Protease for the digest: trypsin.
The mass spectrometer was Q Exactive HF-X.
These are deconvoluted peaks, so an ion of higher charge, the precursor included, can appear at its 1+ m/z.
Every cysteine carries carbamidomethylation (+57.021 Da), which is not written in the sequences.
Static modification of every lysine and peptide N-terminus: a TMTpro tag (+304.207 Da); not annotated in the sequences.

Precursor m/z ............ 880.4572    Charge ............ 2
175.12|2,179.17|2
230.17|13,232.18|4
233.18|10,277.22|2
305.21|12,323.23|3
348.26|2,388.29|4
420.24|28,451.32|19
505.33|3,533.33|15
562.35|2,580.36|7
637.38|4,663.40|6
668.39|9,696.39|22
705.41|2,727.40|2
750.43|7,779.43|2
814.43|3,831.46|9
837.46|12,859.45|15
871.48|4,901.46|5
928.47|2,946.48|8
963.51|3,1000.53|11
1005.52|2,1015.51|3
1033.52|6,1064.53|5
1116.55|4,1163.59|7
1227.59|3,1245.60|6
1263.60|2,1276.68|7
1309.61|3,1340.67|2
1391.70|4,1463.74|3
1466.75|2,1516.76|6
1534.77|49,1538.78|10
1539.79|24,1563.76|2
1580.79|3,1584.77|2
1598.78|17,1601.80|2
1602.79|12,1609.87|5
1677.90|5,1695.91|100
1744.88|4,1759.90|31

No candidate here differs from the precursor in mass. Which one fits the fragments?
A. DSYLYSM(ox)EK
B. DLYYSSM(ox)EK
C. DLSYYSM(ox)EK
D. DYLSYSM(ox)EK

B, i.e. DLYYSSM(ox)EK.

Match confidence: 0.99
Ion assignments: {"305.21": "tag ion", "420.24": "b1", "451.32": "y1", "505.33": "a2", "533.33": "b2", "562.35": "y2-H2O", "580.36": "y2", "663.40": "y3-CH4SO", "668.39": "a3", "696.39": "b3", "727.40": "y3", "750.43": "y4-CH4SO", "814.43": "y4", "831.46": "a4", "837.46": "y5-CH4SO", "859.45": "b4", "901.46": "y5", "928.47": "b5-H2O", "946.48": "b5", "1000.53": "y6-CH4SO", "1005.52": "a6", "1015.51": "b6-H2O", "1033.52": "b6", "1064.53": "y6", "1116.55": "b7-CH4SO", "1163.59": "y7-CH4SO", "1227.59": "y7", "1245.60": "b8-CH4SO", "1276.68": "y8-CH4SO", "1309.61": "b8", "1340.67": "y8", "1759.90": "p"}